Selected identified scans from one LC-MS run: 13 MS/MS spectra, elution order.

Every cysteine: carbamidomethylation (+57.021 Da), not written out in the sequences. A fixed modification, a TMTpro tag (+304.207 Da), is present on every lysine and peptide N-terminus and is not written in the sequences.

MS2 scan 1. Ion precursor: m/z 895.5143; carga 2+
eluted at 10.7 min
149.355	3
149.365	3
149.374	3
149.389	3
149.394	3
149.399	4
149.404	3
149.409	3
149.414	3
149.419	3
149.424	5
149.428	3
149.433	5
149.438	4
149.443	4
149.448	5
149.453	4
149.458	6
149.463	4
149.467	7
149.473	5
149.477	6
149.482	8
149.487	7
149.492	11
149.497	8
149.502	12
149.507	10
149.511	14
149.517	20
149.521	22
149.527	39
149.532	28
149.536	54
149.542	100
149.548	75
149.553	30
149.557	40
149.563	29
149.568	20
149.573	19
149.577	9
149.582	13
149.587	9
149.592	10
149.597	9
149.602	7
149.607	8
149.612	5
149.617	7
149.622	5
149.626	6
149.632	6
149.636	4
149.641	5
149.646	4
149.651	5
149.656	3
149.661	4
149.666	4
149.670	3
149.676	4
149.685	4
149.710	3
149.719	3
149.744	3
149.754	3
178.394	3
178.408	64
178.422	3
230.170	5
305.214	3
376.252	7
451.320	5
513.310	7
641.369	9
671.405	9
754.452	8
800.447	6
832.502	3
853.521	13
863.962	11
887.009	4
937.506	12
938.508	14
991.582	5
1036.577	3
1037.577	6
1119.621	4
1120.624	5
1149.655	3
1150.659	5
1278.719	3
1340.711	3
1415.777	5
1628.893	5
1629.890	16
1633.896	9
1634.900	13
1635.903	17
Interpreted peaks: 451.320 y1 +K, 671.405 y3 +GY, 800.447 y4 +E, 937.506 y5 +H, 1036.577 y6 +V, 1149.655 y7 +L, 376.252 b1 +A, 513.310 b2 +H, 641.369 b3 +Q, 754.452 b4 +L, 853.521 b5 +V, 1119.621 b7 +HE, 887.009 precursor-NH3 2+, 305.214 whole tag, 938.508 y5 iso1, 1120.624 b7 iso1
Call: AHQLVHEGYK (0.90)

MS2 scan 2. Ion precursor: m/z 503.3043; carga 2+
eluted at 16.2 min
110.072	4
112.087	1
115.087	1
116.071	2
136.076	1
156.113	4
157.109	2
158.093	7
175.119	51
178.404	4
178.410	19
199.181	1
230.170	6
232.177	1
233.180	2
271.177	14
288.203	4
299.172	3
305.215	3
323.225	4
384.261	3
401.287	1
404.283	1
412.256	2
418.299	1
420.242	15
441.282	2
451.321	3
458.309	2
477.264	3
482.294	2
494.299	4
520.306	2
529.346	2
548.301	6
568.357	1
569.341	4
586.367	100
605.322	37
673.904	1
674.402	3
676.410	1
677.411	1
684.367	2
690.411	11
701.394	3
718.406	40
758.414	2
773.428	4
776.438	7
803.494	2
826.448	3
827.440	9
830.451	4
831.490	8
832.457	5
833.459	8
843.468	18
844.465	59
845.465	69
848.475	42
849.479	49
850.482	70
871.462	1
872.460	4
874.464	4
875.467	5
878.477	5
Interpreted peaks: 175.119 y1 +R, 288.203 y2 +L, 401.287 y3 +L, 458.309 y4 +G, 529.346 y5 +A, 586.367 y6 +G, 420.242 b1 +D, 477.264 b2 +G, 548.301 b3 +A, 605.322 b4 +G, 718.406 b5 +L, 831.490 b6 +L, 157.109 y1-H2O, 158.093 y1-NH3, 271.177 y2-NH3, 384.261 y3-NH3, 441.282 y4-NH3, 569.341 y6-NH3, 520.306 a3, 690.411 a5, 803.494 a6, 494.299 precursor-H2O 2+, 299.172 int GAGL, 112.087 immonium R-NH3, 305.215 whole tag
Call: DGAGLLR (0.99)

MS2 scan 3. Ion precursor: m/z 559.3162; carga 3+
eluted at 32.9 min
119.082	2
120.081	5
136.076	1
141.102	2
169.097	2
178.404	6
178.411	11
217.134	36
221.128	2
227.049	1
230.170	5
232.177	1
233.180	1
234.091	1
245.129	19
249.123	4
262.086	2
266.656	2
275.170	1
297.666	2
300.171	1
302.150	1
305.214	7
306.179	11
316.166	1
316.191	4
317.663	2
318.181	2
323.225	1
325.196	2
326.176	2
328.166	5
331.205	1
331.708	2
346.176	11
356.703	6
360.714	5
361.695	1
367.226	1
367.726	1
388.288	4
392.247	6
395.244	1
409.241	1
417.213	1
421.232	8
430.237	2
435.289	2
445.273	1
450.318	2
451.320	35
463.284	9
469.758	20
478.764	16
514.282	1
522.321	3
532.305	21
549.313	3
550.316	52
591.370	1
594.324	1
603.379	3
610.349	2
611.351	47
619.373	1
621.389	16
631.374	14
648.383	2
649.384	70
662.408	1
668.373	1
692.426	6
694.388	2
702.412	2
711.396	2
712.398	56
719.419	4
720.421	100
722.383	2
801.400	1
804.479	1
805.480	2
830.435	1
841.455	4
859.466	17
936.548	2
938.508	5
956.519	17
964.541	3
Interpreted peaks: 451.320 y1 +K, 611.351 y2 +C, 306.179 y2 2+, 712.398 y3 +T, 356.703 y3 2+, 859.466 y4 +F, 430.237 y4 2+, 956.519 y5 +P, 478.764 y5 2+, 514.282 y6 2+ +A, 392.247 b1 +S, 463.284 b2 +A, 550.316 b3 +S, 649.384 b4 +V, 720.421 b5 +A, 964.541 b7 +PF, 594.324 y2-NH3, 297.666 y2-NH3 2+, 694.388 y3-H2O, 841.455 y4-H2O, 421.232 y4-H2O 2+, 938.508 y5-H2O, 469.758 y5-H2O 2+, 445.273 b2-H2O, 532.305 b3-H2O, 631.374 b4-H2O, 702.412 b5-H2O, 435.289 a2, 522.321 a3, 621.389 a4, 692.426 a5, 936.548 a7, 141.102 int AP-CO, 169.097 int AP, 217.134 int PF-CO, 221.128 int FT-CO, 234.091 int TC-CO, 245.129 int PF, 249.123 int FT, 262.086 int TC, 316.166 int APF, 328.166 int PFT-H2O, 346.176 int PFT, 417.213 int APFT, 120.081 immonium F, 305.214 whole tag
Call: SASVAPFTCK (0.99)

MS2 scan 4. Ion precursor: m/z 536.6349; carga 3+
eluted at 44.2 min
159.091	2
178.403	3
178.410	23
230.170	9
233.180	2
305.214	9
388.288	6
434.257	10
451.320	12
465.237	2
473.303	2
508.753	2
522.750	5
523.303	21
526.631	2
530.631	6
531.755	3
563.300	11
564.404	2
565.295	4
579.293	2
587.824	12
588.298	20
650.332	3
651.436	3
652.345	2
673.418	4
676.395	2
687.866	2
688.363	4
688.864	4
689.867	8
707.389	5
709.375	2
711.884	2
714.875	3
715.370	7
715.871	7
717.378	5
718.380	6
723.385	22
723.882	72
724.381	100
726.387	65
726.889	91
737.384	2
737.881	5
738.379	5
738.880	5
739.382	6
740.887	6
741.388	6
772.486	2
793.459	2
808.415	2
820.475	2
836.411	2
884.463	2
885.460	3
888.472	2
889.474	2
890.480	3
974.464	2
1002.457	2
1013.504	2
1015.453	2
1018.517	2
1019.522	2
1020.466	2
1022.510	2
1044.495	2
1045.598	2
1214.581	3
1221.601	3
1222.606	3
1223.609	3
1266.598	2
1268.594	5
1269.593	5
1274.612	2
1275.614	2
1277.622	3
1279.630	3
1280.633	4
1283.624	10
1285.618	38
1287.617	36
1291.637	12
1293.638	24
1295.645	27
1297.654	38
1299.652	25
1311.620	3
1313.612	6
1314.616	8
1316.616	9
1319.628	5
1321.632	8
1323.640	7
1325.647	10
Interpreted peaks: 451.320 y1 +K, 564.404 y2 +I, 1045.598 y6, 523.303 y6 2+, 587.824 y7 2+ +E, 434.257 b1 +E, 563.300 b2 +E, 650.332 b3 +S, 1044.495 b6 +QHE, 522.750 b6 2+, 579.293 b7 2+ +I, 530.631 precursor-H2O 3+, 305.214 whole tag
Call: EESQHEIK (0.90)

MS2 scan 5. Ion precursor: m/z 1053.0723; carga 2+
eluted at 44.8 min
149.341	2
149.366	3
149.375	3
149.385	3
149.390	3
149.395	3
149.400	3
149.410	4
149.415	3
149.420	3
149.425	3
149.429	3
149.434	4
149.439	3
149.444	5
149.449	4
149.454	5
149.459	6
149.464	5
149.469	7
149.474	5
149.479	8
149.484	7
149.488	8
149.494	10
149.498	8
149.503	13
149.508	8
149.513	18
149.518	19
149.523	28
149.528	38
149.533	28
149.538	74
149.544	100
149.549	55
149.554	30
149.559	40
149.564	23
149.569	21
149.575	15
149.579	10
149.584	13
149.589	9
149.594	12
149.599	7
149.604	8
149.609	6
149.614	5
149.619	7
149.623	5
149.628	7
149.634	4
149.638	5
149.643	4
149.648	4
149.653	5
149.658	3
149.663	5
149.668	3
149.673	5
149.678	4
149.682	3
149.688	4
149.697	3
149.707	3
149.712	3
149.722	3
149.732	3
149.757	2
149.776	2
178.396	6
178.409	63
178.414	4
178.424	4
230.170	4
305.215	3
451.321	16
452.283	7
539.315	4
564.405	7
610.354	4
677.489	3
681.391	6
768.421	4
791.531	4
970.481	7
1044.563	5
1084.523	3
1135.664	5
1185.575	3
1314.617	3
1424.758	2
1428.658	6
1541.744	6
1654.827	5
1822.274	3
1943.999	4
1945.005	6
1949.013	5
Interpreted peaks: 451.321 y1 +K, 564.405 y2 +I, 677.489 y3 +L, 791.531 y4 +N, 1135.664 y7 +NTE, 1424.758 y10 +SSD, 452.283 b1 +F, 539.315 b2 +S, 610.354 b3 +A, 681.391 b4 +A, 768.421 b5 +S, 970.481 b7 +SD, 1084.523 b8 +N, 1185.575 b9 +T, 1314.617 b10 +E, 1428.658 b11 +N, 1541.744 b12 +L, 1654.827 b13 +I, 1044.563 precursor-NH3 2+, 305.215 whole tag
Call: FSAASSDNTENLIK (0.90)

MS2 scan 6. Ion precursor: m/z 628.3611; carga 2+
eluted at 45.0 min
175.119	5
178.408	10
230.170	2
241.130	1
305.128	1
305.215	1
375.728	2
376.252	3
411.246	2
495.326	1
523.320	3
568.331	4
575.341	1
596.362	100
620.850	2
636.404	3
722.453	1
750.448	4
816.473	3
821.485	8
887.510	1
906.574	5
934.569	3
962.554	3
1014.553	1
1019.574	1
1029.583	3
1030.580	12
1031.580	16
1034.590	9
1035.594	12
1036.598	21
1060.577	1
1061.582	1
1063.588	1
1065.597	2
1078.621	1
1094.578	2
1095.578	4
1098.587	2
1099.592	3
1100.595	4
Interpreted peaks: 175.119 y1 +R, 376.252 b1 +A, 523.320 b2 +F, 636.404 b3 +L, 750.448 b4 +N, 821.485 b5 +A, 934.569 b6 +I, 305.128 y2-NH3, 816.473 y7-CH4SO, 1063.588 b7-H2O, 495.326 a2, 722.453 a4, 906.574 a6, 596.362 precursor-CH4SO 2+, 305.215 whole tag
Call: AFLNAIM(ox)R (0.90)

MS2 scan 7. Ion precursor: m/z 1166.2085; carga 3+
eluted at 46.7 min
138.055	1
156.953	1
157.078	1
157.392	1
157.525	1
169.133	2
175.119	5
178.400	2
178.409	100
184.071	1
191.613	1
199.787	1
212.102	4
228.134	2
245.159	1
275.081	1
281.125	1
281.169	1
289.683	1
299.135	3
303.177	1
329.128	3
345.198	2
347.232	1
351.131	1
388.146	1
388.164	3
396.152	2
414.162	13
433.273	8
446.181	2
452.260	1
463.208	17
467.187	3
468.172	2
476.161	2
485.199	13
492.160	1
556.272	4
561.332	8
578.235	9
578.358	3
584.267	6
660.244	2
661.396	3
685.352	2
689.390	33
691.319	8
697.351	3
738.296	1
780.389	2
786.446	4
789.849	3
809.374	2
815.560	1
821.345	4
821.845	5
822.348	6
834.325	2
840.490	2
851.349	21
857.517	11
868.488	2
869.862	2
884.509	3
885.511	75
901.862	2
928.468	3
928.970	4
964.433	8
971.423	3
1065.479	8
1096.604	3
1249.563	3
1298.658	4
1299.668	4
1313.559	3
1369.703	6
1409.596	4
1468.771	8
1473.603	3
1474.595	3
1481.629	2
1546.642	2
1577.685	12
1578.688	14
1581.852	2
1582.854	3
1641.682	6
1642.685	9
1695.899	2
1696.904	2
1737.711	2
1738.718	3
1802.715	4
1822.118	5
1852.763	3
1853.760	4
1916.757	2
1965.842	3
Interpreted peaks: 175.119 y1 +R, 303.177 y2 +Q, 463.208 y3 +C, 578.235 y4 +D, 691.319 y5 +L, 851.349 y6 +C, 964.433 y7 +L, 1065.479 y8 +T, 1313.559 y10 +M(ox)T, 1473.603 y11 +C, 1641.682 y13 +PA, 821.345 y13 2+, 433.273 b1 +Q, 561.332 b2 +Q, 689.390 b3 +Q, 786.446 b4 +P, 885.511 b5 +V, 1096.604 b7 +PN, 1298.658 b9 +SD, 1369.703 b10 +A, 1468.771 b11 +V, 1581.852 b12 +L, 1695.899 b13 +N, 446.181 y3-NH3, 834.325 y6-NH3, 1249.563 y10-CH4SO, 1409.596 y11-CH4SO, 1577.685 y13-CH4SO, 1737.711 y14-CH4SO, 868.488 b5-NH3, 661.396 a3, 857.517 a5, 212.102 int PN, 228.134 int LN, 275.081 int NC, 281.125 int PNS-H2O, 299.135 int PNS, 329.128 int CPA, 388.146 int NSDA, 388.164 int LNC, 414.162 int PNSD, 476.161 int PACM(ox), 485.199 int PNSDA, 584.267 int PNSDAV, 821.845 y13 2+ iso1, 822.348 y13 2+ iso2, 1299.668 b9 iso1, 1474.595 y11 iso1, 1578.688 y13-CH4SO iso1, 1582.854 b12 iso1, 1642.685 y13 iso1, 1696.904 b13 iso1, 1738.718 y14-CH4SO iso1
Call: QQQPVPNSDAVLNCPACM(ox)TTLCLDCQR (0.99)

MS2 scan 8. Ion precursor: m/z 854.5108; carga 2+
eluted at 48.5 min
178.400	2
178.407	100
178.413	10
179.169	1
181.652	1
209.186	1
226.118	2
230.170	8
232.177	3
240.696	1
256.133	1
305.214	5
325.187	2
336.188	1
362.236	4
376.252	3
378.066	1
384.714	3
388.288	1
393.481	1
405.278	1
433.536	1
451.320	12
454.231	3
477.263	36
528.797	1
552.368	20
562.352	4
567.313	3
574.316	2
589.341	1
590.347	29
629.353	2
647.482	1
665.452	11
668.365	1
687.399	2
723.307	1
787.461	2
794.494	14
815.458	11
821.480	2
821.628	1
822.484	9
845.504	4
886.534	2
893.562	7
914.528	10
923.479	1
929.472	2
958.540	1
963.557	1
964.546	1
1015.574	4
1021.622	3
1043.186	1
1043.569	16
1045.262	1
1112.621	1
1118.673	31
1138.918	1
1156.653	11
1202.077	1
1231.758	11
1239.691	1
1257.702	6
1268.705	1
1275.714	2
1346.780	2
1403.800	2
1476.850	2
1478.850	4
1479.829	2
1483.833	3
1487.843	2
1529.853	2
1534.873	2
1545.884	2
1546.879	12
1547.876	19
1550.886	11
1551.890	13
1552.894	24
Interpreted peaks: 451.320 y1 +K, 552.368 y2 +T, 665.452 y3 +I, 794.494 y4 +E, 893.562 y5 +V, 1021.622 y6 +Q, 1118.673 y7 +P, 1231.758 y8 +L, 1346.780 y9 +D, 362.236 b1 +G, 477.263 b2 +D, 590.347 b3 +L, 687.399 b4 +P, 815.458 b5 +Q, 914.528 b6 +V, 1043.569 b7 +E, 1156.653 b8 +I, 1257.702 b9 +T, 1239.691 b9-H2O, 562.352 a3, 787.461 a5, 886.534 a6, 1015.574 a7, 845.504 precursor-H2O 2+, 226.118 int PQ, 325.187 int PQV, 454.231 int DLPQ, 567.313 int PQVEI, 668.365 int PQVEIT, 305.214 whole tag
Call: GDLPQVEITK (0.99)

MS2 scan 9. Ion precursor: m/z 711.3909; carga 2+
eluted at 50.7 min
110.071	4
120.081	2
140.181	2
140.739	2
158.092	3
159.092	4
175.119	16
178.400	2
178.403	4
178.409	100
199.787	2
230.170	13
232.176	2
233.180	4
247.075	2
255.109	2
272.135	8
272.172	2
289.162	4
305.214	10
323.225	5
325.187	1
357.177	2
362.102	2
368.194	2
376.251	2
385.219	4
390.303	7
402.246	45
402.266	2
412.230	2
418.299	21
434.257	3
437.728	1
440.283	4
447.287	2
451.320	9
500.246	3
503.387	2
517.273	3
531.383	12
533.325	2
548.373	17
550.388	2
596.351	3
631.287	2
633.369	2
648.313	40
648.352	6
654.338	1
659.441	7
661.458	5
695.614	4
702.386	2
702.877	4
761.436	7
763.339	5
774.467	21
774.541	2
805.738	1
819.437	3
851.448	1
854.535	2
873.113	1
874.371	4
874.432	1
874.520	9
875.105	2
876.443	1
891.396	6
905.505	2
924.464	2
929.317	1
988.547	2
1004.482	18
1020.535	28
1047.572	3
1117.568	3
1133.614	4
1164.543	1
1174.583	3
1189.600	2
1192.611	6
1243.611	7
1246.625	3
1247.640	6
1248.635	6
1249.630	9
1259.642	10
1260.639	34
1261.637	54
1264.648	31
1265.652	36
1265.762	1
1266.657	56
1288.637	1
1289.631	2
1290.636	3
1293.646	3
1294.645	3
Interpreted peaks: 175.119 y1 +R, 289.162 y2 +N, 402.246 y3 +I, 517.273 y4 +D, 648.313 y5 +M, 763.339 y6 +D, 891.396 y7 +Q, 1004.482 y8 +L, 418.299 b1 +L, 531.383 b2 +L, 659.441 b3 +Q, 774.467 b4 +D, 905.505 b5 +M, 1020.535 b6 +D, 1133.614 b7 +I, 158.092 y1-NH3, 272.135 y2-NH3, 385.219 y3-NH3, 500.246 y4-NH3, 631.287 y5-NH3, 874.371 y7-NH3, 390.303 a1, 503.387 a2, 702.386 precursor-H2O 2+, 702.877 precursor-NH3 2+, 357.177 int LQD, 362.102 int DMD, 305.214 whole tag
Call: LLQDMDINR (0.99)

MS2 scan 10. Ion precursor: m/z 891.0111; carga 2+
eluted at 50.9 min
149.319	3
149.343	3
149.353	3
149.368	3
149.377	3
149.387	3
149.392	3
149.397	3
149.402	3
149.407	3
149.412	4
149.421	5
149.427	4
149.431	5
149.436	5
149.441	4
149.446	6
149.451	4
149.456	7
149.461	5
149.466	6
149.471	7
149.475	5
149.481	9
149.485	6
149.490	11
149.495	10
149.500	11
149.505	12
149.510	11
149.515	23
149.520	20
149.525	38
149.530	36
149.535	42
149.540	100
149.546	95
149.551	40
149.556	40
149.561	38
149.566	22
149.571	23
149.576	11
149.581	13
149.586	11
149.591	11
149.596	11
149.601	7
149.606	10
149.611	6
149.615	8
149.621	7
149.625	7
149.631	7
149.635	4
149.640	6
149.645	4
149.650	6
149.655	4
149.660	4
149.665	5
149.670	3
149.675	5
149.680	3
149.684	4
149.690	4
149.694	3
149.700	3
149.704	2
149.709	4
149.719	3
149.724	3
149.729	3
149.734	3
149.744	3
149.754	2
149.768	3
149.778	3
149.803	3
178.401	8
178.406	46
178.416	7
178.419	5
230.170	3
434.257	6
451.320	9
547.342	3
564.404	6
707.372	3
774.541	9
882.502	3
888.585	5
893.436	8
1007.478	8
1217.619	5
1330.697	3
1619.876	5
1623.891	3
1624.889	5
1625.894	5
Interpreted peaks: 451.320 y1 +K, 564.404 y2 +L, 774.541 y4 +PI, 888.585 y5 +N, 434.257 b1 +E, 547.342 b2 +L, 707.372 b3 +C, 893.436 b5 +AD, 1007.478 b6 +N, 1217.619 b8 +PI, 1330.697 b9 +L, 882.502 precursor-NH3 2+
Call: ELCADNPILK (0.90)

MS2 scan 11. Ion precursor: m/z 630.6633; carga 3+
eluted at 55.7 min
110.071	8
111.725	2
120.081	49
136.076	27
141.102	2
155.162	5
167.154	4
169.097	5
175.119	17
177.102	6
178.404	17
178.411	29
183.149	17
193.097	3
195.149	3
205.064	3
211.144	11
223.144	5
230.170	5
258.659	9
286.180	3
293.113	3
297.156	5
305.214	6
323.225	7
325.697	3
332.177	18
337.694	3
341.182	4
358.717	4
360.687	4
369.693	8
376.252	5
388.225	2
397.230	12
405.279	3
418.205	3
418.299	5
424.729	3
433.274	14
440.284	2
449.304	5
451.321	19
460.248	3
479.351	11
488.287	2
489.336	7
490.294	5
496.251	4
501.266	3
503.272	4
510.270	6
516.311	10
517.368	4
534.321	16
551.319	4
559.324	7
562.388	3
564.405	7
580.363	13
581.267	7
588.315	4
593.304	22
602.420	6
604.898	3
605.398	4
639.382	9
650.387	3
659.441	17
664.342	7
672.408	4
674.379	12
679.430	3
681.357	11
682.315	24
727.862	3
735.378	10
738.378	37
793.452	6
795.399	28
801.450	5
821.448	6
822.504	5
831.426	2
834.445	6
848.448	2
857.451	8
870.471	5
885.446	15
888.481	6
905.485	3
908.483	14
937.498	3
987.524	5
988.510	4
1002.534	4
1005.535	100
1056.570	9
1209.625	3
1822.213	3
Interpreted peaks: 175.119 y1 +R, 418.205 y3 +QD, 581.267 y4 +Y, 682.315 y5 +T, 795.399 y6 +L, 908.483 y7 +L, 1005.535 y8 +P, 503.272 y8 2+, 1209.625 y10 +GF, 433.274 b1 +Q, 534.321 b2 +T, 681.357 b3 +M(ox), 738.378 b4 +G, 885.446 b5 +F, 987.524 y8-H2O, 988.510 y8-NH3, 516.311 b2-H2O, 674.379 b4-CH4SO, 821.448 b5-CH4SO, 405.279 a1, 857.451 a5, 183.149 int PL-CO, 205.064 int M(ox)G, 211.144 int PL, 120.081 immonium F, 136.076 immonium Y, 305.214 whole tag
Call: QTM(ox)GFPLLTYQDR (0.99)

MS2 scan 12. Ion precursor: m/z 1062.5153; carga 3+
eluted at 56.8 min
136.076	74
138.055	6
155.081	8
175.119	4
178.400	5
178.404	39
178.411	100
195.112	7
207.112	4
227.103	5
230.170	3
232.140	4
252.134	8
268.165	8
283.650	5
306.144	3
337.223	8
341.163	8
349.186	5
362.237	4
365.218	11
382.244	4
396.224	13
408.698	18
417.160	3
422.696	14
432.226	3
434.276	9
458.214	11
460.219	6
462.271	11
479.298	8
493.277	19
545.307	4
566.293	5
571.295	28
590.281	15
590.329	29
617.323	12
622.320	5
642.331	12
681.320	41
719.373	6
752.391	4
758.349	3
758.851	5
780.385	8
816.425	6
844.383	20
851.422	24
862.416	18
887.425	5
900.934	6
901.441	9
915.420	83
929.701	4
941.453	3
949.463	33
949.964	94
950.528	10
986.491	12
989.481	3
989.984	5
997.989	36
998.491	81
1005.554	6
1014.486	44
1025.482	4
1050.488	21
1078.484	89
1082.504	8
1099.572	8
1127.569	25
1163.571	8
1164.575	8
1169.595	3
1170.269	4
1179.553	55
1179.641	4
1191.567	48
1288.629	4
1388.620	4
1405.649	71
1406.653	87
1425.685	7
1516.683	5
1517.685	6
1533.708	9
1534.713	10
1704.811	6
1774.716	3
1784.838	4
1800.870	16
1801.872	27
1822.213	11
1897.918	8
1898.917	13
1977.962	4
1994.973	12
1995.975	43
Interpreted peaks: 175.119 y1 +R, 232.140 y2 +G, 571.295 y5 +PNQ, 642.331 y6 +A, 862.416 y8 +GY, 1025.482 y9 +Y, 1082.504 y10 +G, 1179.553 y11 +P, 590.281 y11 2+, 1405.649 y13 +PE, 1533.708 y14 +Q, 1800.870 y17 +PGL, 900.934 y17 2+, 1897.918 y18 +P, 949.463 y18 2+, 1994.973 y19 +P, 997.989 y19 2+, 362.237 b1 +G, 566.293 b3 +GM(ox), 681.320 b4 +D, 844.383 b5 +Y, 915.420 b6 +A, 1078.484 b7 +Y, 1191.567 b8 +I, 1288.629 b9 +P, 1388.620 y13-NH3, 1516.683 y14-NH3, 758.349 y14-H2O 2+, 758.851 y14-NH3 2+, 1977.962 y19-NH3, 989.481 y19-NH3 2+, 617.323 b4-CH4SO, 780.385 b5-CH4SO, 851.422 b6-CH4SO, 1014.486 b7-CH4SO, 1127.569 b8-CH4SO, 887.425 a6, 1050.488 a7, 1163.571 a8, 155.081 int PG, 195.112 int PP, 227.103 int PE, 252.134 int PPG, 268.165 int PGL, 349.186 int PPPG, 365.218 int PPGL, 396.224 int PGLQ, 462.271 int PPPGL, 493.277 int PPGLQ, 590.329 int PPPGLQ, 622.320 int PGLQPE, 136.076 immonium Y, 901.441 y17 2+ iso1, 989.984 y19-NH3 2+ iso1, 998.491 y19 2+ iso1, 1164.575 a8 iso1, 1406.653 y13 iso1, 1517.685 y14-NH3 iso1, 1534.713 y14 iso1, 1801.872 y17 iso1, 1898.917 y18 iso1
Call: GGM(ox)DYAYIPPPGLQPEPGYGYAPNQGR (0.99)

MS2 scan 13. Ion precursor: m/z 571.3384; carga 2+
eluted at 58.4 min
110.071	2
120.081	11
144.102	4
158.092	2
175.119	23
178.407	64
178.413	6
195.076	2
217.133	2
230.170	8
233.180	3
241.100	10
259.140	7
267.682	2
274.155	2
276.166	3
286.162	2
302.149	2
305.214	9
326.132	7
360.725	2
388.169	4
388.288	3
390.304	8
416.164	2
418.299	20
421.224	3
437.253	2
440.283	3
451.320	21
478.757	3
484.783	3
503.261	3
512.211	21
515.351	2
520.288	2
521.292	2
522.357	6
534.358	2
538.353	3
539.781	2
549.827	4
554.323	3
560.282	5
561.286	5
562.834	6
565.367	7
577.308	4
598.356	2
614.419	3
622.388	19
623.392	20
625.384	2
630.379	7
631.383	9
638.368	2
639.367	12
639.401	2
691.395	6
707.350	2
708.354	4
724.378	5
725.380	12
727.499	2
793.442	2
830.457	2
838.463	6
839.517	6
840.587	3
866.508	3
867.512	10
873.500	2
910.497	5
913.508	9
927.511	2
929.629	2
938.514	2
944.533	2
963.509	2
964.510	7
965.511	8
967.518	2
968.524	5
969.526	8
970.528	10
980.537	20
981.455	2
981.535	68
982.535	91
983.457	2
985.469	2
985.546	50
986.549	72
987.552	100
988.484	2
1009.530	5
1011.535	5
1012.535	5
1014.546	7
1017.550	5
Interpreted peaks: 175.119 y1 +R, 276.166 y2 +T, 520.288 y4 +PF, 577.308 y5 +G, 724.378 y6 +F, 418.299 b1 +L, 565.367 b2 +F, 622.388 b3 +G, 866.508 b5 +PF, 158.092 y1-NH3, 259.140 y2-NH3, 503.261 y4-NH3, 560.282 y5-NH3, 707.350 y6-NH3, 390.304 a1, 120.081 immonium F, 305.214 whole tag
Call: LFGPFTR (0.90)

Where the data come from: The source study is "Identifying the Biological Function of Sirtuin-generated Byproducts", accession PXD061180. Organism: Homo sapiens. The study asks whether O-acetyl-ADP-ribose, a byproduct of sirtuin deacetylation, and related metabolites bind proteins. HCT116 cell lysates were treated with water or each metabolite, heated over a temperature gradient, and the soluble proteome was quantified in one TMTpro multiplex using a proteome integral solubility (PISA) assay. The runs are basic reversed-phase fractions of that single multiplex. The sample: strain: HCT116; material: cell lysate; extract: soluble fraction after 48-58 °C heat gradient; multiplexed treatments: water control, O-acetyl-ADP-ribose, ADP-ribose, nicotinamide, NAD, AMP (1 mM each). The digesting enzyme was trypsin. Spectra were acquired by HCD fragmentation; the instrument was Orbitrap Fusion Lumos.